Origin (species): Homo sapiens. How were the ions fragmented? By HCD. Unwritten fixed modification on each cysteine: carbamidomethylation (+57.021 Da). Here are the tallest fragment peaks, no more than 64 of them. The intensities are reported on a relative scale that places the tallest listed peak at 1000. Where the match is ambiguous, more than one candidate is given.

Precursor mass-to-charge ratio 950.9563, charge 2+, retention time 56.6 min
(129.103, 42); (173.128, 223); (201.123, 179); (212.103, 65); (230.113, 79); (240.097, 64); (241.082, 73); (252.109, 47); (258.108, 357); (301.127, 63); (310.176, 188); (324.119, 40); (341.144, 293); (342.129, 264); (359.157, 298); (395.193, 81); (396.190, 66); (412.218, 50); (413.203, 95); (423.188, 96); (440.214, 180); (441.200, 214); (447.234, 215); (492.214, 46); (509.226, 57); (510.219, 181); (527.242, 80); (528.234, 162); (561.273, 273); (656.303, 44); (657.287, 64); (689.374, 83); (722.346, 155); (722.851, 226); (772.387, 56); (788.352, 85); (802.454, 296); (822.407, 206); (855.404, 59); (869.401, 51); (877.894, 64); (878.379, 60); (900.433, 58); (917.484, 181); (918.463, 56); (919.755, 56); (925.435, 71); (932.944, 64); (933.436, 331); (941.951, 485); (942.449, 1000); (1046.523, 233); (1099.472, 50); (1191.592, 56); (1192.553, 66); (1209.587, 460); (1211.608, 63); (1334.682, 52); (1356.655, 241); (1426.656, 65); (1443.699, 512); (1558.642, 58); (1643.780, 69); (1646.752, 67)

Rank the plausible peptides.
QETVSFYEDLKNHYK, probability 99%

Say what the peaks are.
942.449 (precursor-NH3(2+)), 1443.699 (y11), 941.951 (precursor-H2O(2+)), 1209.587 (y9), 258.108 (b2), 359.157 (b3), 802.454 (y6), 341.144 (b3-H2O), 561.273 (y4), 342.129 (b3-NH3), 1356.655 (y10), 1046.523 (y8), 722.851 (y11(2+) 13C), 173.128 (internal TV-CO), 447.234 (y3), 441.200 (b4-NH3), 822.407 (y13(2+)), 310.176 (y2), 917.484 (y7), 440.214 (b4-H2O), 201.123 (internal TV), 528.234 (b5-NH3), 722.346 (y11(2+)), 689.374 (y5), 527.242 (b5-H2O), 230.113 (a2), 241.082 (b2-NH3), 1643.780 (y13), 1192.553 (y9-NH3), 1426.656 (y11-NH3), 240.097 (b2-H2O), 877.894 (b14(2+)), 301.127 (internal HY), 1191.592 (y9-H2O), 869.401 (b14-NH3(2+)), 1099.472 (b9), 252.109 (internal NH), 129.103 (y1-H2O)

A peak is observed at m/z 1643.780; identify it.
You are looking at y13 at m/z 1643.780, which corresponds to the last 13 residues (TVSFYEDLKNHYK), charge 1+.

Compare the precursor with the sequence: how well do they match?
The theoretical value, m/z 950.9574, yields a relative error of -1.2 ppm.

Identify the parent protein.
Multiple inositol polyphosphate phosphatase 1 (MINPP1, Q9UNW1), residues 449 to 463.

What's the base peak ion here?
The identity of the m/z 942.449 peak is precursor-NH3(2+): the whole peptide after loss of ammonia.